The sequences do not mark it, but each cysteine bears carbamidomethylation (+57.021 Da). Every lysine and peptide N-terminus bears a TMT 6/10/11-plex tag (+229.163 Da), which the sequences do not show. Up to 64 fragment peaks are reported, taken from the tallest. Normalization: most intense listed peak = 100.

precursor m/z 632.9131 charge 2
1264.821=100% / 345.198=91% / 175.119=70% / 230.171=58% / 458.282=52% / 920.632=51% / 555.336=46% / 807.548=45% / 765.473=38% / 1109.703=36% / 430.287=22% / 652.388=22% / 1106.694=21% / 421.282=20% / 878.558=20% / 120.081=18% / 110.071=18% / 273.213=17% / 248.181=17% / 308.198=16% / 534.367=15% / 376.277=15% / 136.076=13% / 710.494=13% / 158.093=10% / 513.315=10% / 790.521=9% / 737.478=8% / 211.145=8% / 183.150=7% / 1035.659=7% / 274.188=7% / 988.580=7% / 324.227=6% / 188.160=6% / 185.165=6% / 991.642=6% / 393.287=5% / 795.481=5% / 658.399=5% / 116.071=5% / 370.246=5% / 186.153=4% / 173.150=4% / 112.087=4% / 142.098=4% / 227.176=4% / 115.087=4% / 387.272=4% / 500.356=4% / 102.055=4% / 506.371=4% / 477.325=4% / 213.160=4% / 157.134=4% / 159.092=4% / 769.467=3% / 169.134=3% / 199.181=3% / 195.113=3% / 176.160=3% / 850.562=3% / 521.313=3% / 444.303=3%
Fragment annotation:
175.119 y1+
274.188 y2+
387.272 y3+
500.356 y4+
710.494 y6+
807.548 y7+
920.632 y8+
345.198 b1+
458.282 b2+
555.336 b3+
652.388 b4+
765.473 b5+
878.558 b6+
991.642 b7+
158.093 y1-NH3+
370.246 y3-NH3+
790.521 y7-NH3+
430.287 a2+
737.478 a5+
850.562 a6+
1264.821 precursor+
183.150 internal LP-CO
185.165 internal LV-CO
195.113 internal PP
199.181 internal IL-CO
211.145 internal LP
213.160 internal LV
227.176 internal IL
308.198 internal LPP
324.227 internal PIL
421.282 internal LPPI
534.367 internal PPILL
112.087 R-NH3 immonium
230.171 tag ion
Sequence: DLPPILLVR
Match confidence: 99%
Mods: only the fixed ones; Formula: C57[13C]4H106N13[15N]O14; Calculated mass: 1263.8117 Da; Backbone bonds with an ion: 8 of 8; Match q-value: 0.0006; Taxon: Homo sapiens; Residues the ladder does not order: none

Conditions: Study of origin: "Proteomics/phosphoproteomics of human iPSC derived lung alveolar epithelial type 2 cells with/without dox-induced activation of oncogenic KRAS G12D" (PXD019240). The sample comes from Homo sapiens. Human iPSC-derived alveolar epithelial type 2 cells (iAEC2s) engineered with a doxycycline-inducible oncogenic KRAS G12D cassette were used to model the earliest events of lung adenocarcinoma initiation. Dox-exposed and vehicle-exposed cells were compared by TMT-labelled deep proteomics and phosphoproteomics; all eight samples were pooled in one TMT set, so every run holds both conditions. Conditions of this sample: strain: iPSC line with NKX2-1 GFP and SFTPC tdTomato reporters; material: iPSC-derived alveolar epithelial type 2 cells; genotype: doxycycline-inducible KRAS G12D in AAVS1; extract: whole proteome; tmt mix: doxycycline vs vehicle. The peptides come from proteins digested with trypsin. Acquired on Q Exactive HF-X. Fragment m/z values are singly charged equivalents where a charge could be assigned, and as recorded otherwise.